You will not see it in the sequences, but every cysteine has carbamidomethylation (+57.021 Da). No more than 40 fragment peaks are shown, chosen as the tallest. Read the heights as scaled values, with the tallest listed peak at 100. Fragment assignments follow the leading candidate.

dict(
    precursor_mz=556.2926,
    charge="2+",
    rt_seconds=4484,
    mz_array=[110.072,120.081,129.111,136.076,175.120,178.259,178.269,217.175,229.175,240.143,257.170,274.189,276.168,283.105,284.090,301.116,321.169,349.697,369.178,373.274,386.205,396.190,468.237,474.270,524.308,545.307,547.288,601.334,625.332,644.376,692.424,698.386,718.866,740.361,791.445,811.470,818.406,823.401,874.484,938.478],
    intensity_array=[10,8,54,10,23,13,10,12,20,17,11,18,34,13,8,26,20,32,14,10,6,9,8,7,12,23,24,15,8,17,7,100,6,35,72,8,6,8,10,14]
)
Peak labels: 175.120 is y1; 276.168 is y2; 601.334 is y5; 698.386 is y6; 349.697 is y6(2+); 811.470 is y7; 301.116 is b3; 283.105 is b3-H2O; 284.090 is b3-NH3; 396.190 is b4-H2O; 818.406 is b8-H2O; 547.288 is parent-H2O(2+)
Rank 1: QGDIPPLDTR
Probability: 99%
Molecular formula: C47H78N14O17
Share of listed intensity explained: 39%
Order not shown by the fragments: Q1-D3, P6-D8

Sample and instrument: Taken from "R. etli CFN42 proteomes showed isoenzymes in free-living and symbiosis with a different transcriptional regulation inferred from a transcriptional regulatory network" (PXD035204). Sample organism: Rhizobium etli CFN 42. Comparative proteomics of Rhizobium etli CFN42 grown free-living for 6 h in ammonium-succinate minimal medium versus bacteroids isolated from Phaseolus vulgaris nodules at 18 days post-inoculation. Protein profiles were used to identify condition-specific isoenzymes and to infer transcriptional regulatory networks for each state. Experimental condition: strain: CFN42; material: bacteroids from root nodules; setting: symbiosis with Phaseolus vulgaris; time: 18 days post-inoculation. Proteins were cut into peptides with trypsin. The fragmentation method was HCD, and the measurements were made on LTQ.